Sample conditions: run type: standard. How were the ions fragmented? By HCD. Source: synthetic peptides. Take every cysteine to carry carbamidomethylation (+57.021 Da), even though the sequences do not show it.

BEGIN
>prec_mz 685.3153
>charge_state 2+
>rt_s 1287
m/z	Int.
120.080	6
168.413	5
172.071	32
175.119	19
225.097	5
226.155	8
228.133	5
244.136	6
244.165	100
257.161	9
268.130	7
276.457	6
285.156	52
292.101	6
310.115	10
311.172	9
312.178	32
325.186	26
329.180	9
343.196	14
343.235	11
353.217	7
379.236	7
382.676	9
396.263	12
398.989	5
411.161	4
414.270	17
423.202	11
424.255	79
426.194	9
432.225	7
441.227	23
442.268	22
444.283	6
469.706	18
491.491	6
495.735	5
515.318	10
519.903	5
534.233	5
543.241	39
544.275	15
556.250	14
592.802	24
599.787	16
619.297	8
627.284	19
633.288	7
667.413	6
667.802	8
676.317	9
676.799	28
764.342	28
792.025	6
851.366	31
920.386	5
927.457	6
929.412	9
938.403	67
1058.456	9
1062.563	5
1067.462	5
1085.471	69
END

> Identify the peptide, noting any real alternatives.
NGLFSSHADEHR (confident, 99%)

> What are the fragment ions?
- 120.080: F immonium
- 172.071: b2
- 175.119: y1
- 225.097: internal SH
- 257.161: a3
- 268.130: b3-NH3
- 285.156: b3
- 312.178: y2
- 382.676: y6++
- 411.161: internal SHAD
- 423.202: y3-H2O
- 426.194: y7++
- 432.225: b4
- 441.227: y3
- 469.706: y8++
- 534.233: y9-H2O++
- 543.241: y9++
- 556.250: y4
- 599.787: y10++
- 619.297: y11-H2O++
- 627.284: y5
- 676.317: prec-H2O++
- 676.799: prec-NH3++
- 764.342: y6
- 851.366: y7
- 920.386: y8-H2O
- 929.412: b9
- 938.403: y8
- 1058.456: b10
- 1067.462: y9-H2O
- 1085.471: y9

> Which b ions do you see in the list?
b2, b3, b4, b9 and b10.

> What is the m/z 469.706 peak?
It is y8++ at m/z 469.706: the last 8 residues (SSHADEHR), charge 2+.